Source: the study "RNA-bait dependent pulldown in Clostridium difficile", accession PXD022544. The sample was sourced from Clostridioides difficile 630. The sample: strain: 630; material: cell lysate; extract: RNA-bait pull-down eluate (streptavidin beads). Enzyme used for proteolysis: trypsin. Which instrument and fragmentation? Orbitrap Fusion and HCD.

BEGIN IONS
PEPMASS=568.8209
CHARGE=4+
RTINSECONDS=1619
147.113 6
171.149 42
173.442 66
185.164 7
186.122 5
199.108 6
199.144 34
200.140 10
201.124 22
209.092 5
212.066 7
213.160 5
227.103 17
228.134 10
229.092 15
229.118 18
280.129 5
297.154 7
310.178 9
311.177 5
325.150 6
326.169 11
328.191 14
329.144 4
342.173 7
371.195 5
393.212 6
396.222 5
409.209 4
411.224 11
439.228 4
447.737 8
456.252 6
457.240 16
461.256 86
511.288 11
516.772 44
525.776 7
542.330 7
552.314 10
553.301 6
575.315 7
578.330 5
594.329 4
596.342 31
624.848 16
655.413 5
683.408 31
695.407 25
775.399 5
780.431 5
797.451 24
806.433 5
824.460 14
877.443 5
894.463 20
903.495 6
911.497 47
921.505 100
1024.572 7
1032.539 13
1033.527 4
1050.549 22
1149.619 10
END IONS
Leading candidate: KAQELINNIVVEPEVGKTYK, probability 0.99
Molecular formula: C102H170N26O32 | Error: +3.1 ppm | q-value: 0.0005 | Protein: Polyribonucleotide nucleotidyltransferase (pnp, Q18BI4) | Species: Clostridioides difficile
Assignments:
- 147.113: y1
- 171.149: int. VV-28
- 185.164: int. IV-28
- 199.108: int. EP-28
- 199.144: int. VV
- 200.140: b2
- 201.124: int. VE-28
- 209.092: int. EP-18
- 213.160: int. IV
- 227.103: int. EP
- 228.134: int. IN
- 229.092: int. NN
- 229.118: int. VE
- 310.178: y2
- 311.177: b3-17
- 326.169: int. VEP
- 329.144: int. AQE
- 371.195: int. QEL
- 393.212: y3-18
- 411.224: y3
- 439.228: b4-18
- 447.737: b8-17^2
- 456.252: b8^2
- 457.240: b4
- 461.256: y8^2
- 511.288: int. PEVGK
- 516.772: y9-18^2
- 525.776: y9^2
- 552.314: b5-18
- 553.301: b5-17
- 575.315: y10^2
- 578.330: y5-18
- 596.342: y5
- 624.848: y11^2
- 655.413: a6
- 683.408: b6
- 695.407: y6
- 780.431: b7-17
- 797.451: b7
- 806.433: y7-18
- 824.460: y7
- 894.463: b8-17
- 903.495: y8-18
- 911.497: b8
- 921.505: y8
- 1024.572: b9
- 1032.539: y9-18
- 1033.527: y9-17
- 1050.549: y9
- 1149.619: y10